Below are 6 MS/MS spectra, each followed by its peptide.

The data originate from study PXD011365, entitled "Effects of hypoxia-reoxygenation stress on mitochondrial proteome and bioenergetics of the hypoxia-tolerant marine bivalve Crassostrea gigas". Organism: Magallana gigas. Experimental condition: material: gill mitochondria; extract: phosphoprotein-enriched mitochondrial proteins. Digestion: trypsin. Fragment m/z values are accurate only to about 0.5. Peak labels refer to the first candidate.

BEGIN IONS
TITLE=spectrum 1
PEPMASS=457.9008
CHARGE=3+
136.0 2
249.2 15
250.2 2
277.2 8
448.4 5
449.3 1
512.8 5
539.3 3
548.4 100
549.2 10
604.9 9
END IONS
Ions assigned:
| m/z | ion |
|---|---|
| 548.4 | y10^2 |
| 249.2 | a2 |
| 604.9 | y11^2 |
| 277.2 | b2 |
| 448.4 | y8^2 |
| 512.8 | y9^2 |
| 539.3 | y10-18^2 |
Peptide call: YLAEFATGTDRK 90%

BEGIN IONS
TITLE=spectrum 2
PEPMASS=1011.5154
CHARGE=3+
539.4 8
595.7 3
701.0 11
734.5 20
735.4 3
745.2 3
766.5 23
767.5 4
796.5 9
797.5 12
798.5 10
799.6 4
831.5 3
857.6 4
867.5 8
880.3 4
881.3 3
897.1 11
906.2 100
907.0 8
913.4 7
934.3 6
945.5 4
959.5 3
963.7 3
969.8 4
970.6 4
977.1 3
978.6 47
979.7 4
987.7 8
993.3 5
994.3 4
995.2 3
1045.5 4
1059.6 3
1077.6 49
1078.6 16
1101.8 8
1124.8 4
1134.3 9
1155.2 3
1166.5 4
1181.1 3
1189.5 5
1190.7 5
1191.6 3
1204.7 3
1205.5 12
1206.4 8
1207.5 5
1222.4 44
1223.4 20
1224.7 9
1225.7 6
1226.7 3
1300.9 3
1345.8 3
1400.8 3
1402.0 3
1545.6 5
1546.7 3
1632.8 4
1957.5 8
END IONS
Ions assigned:
| m/z | ion |
|---|---|
| 906.2 | y18^2 |
| 1077.6 | y11 |
| 978.6 | b17^2 |
| 1222.4 | b10 |
| 766.5 | y8 |
| 1223.4 | b10 M+1 |
| 1078.6 | y11 M+1 |
| 1205.5 | b10-17 |
| 701.0 | y14^2 |
| 897.1 | y18-18^2 |
| 1134.3 | b20^2 |
| 1101.8 | y21^2 |
| 1206.4 | b10-17 M+1 |
| 867.5 | y9 |
| 987.7 | y19^2 |
| 539.4 | y11^2 |
| 1545.6 | b13 |
| 1190.7 | y12 |
| 767.5 | y8 M+1 |
| 1632.8 | b14 |
| 945.5 | b8 |
| 857.6 | y17^2 |
| 831.5 | b7 |
| 1400.8 | y14 |
| 1345.8 | y25^2 |
| 1546.7 | b13 M+1 |
| 1191.6 | y12 M+1 |
Peptide call: VNEPFDENNYPPESPLLPLTPGGPPLTK 99%

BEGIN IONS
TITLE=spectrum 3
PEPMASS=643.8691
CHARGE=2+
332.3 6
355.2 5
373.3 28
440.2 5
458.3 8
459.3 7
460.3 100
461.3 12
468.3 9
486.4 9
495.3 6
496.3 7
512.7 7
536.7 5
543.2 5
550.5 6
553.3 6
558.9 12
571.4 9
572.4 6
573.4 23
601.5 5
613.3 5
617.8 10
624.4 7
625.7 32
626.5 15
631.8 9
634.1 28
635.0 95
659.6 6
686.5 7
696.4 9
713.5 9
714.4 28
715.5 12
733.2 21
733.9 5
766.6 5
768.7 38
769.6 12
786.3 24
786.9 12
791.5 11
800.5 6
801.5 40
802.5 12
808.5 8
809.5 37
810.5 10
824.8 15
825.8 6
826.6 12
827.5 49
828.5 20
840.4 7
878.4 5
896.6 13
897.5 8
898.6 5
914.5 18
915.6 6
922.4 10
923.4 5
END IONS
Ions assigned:
| m/z | ion |
|---|---|
| 460.3 | y4 |
| 635.0 | precursor-18^2 |
| 827.5 | b8 |
| 801.5 | y7 |
| 809.5 | b8-18 |
| 373.3 | y3 or b4 |
| 714.4 | b7 |
| 573.4 | y5 |
| 828.5 | b8 M+1 |
| 914.5 | y8 or b9 |
| 896.6 | b9-18 or y8-18 |
| 558.9 | y10^2 |
| 802.5 | y7 M+1 |
| 461.3 | y4 M+1 |
| 715.5 | b7 M+1 |
| 810.5 | b8-18 M+1 |
| 696.4 | b7-18 |
| 486.4 | b5 |
| 468.3 | b5-18 |
| 458.3 | a5 |
| 601.5 | b6 |
Peptide call: VATTIDLISPTR 99%

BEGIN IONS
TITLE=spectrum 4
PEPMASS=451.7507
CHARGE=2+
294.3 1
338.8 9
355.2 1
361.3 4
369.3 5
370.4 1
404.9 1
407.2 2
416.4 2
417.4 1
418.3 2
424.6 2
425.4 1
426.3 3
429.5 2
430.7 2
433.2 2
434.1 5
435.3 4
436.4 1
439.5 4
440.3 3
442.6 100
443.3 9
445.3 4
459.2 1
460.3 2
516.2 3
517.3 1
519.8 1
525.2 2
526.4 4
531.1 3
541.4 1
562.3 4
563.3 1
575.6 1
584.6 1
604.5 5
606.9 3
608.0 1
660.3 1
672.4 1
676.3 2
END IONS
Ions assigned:
| m/z | ion |
|---|---|
| 442.6 | precursor-18^2 |
| 361.3 | y3 |
| 426.3 | b5-17 |
| 460.3 | y4 |
Peptide call: QGADAVTLK 90%

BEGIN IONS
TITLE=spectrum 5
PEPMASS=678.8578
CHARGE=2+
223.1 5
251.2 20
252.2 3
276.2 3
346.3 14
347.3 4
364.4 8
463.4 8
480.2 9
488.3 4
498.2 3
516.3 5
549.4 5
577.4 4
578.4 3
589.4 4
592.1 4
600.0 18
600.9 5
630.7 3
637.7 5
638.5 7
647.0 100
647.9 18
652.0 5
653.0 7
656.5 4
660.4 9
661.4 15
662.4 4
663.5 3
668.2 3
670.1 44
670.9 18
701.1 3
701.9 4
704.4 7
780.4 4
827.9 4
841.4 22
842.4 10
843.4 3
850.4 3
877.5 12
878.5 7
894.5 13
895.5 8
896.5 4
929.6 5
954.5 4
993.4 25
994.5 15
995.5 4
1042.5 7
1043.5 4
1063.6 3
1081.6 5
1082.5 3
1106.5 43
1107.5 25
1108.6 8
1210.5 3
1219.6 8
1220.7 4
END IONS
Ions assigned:
| m/z | ion |
|---|---|
| 670.1 | precursor-18^2 |
| 1106.5 | y9 |
| 993.4 | y8 |
| 1107.5 | y9 M+1 |
| 251.2 | b2 |
| 994.5 | y8 M+1 |
| 346.3 | b3-18 |
| 894.5 | y7 |
| 877.5 | b8 |
| 480.2 | y3 |
| 895.5 | y7 M+1 |
| 364.4 | b3 |
| 463.4 | b4 |
| 1219.6 | y10 |
| 878.5 | b8 M+1 |
| 223.1 | a2 |
| 549.4 | a5 |
| 1220.7 | y10 M+1 |
| 780.4 | y6 |
| 577.4 | b5 |
| 1210.5 | b10 |
| 1063.6 | b9 |
| 276.2 | y2-18 |
Peptide call: HLIVNSNVWM(ox)K 99%

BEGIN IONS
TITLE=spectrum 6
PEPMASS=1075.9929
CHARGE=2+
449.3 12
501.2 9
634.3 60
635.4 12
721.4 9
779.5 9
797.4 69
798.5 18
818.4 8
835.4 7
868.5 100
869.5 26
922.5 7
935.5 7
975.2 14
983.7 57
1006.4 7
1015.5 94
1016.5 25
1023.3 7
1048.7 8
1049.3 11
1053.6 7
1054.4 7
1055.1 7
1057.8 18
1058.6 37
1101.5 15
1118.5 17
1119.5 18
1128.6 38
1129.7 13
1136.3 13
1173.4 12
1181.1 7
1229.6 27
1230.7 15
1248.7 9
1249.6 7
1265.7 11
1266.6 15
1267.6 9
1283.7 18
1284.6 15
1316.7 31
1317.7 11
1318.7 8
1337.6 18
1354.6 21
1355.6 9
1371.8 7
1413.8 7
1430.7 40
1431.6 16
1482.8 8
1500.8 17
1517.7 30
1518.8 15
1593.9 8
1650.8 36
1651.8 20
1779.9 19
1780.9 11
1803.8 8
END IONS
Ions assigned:
| m/z | ion |
|---|---|
| 868.5 | y9 |
| 1015.5 | y10 |
| 797.4 | y8 |
| 634.3 | y7 |
| 983.7 | y18^2 |
| 1430.7 | y14 |
| 1128.6 | y11 |
| 1650.8 | y16 |
| 1316.7 | y13 |
| 1517.7 | b13 |
| 1229.6 | y12 |
| 869.5 | y9 M+1 |
| 1016.5 | y10 M+1 |
| 1354.6 | b12 |
| 1651.8 | y16 M+1 |
| 1779.9 | y17 |
| 798.5 | y8 M+1 |
| 1283.7 | b11 |
| 1337.6 | b12-17 |
| 1119.5 | b10-17 |
| 1500.8 | b13-17 |
| 1118.5 | b10-18 |
| 1431.6 | y14 M+1 |
| 1266.6 | b11-17 |
| 1284.6 | b11 M+1 |
| 1518.8 | b13 M+1 |
| 1230.7 | y12 M+1 |
| 1129.7 | y11 M+1 |
| 635.4 | y7 M+1 |
| 449.3 | y5 |
| 1317.7 | y13 M+1 |
| 1265.7 | b11-18 |
| 1780.9 | y17 M+1 |
| 1267.6 | b11-17 M+1 |
| 1355.6 | b12 M+1 |
| 721.4 | b6 |
| 501.2 | b4 |
| 818.4 | b7-17 |
| 1593.9 | y15 |
| 1803.8 | b16 |
| 1023.3 | b9 |
| 922.5 | b8 |
| 835.4 | b7 |
| 1006.4 | b9-17 |
| 1413.8 | y14-17 |
Peptide call: NAWEGYNSTLFAYGQTGSGK 99%